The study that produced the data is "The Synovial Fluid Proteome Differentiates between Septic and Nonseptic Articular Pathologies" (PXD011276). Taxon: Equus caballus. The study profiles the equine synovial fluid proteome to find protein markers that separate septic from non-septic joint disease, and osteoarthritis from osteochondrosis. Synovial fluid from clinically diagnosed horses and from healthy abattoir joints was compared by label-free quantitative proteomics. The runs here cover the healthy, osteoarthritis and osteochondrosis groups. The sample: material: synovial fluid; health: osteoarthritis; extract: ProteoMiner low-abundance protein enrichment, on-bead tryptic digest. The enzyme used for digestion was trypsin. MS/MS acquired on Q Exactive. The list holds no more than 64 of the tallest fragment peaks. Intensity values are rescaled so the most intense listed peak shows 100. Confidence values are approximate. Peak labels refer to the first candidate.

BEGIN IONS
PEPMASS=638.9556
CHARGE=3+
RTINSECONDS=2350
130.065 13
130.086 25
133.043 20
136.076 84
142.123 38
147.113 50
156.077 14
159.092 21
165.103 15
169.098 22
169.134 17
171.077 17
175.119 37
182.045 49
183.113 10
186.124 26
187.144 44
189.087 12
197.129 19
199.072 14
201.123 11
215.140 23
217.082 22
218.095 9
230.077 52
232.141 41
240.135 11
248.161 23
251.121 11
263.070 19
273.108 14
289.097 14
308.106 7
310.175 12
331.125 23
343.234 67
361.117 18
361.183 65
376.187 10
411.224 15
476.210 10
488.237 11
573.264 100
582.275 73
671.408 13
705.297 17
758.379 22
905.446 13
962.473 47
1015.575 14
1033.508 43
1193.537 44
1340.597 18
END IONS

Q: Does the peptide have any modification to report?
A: Yes, list carbamidomethylation on C7 and carbamidomethylation on K11.

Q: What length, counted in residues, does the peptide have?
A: 16 residues long.

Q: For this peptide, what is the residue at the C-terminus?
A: Arginine, written R.

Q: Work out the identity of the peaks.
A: 175.119 -> y1 +R | 232.141 -> y2 +G | 361.183 -> y3 +E | 476.210 -> y4 +D | 573.264 -> y5 +P | 758.379 -> y6 +K(cam) | 905.446 -> y7 +F | 962.473 -> y8 +G | 1033.508 -> y9 +A | 1193.537 -> y10 +C(cam) | 1340.597 -> y11 +F | 215.140 -> b2 +IT | 197.129 -> b2-H2O | 705.297 -> b6-NH3 | 187.144 -> a2 | 289.097 -> int. C(cam)AG | 331.125 -> int. TDN | 361.117 -> int. DNM | 133.043 -> immonium C(cam)

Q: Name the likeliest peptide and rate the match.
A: ITDNMFC(cam)AGFK(cam)PDEGR, 90%

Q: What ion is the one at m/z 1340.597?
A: It is y11 at m/z 1340.597: the last 11 residues (FCAGFKPDEGR), charge 1+.

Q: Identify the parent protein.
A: Prothrombin (F2, F7BFJ1), residues 544 to 559.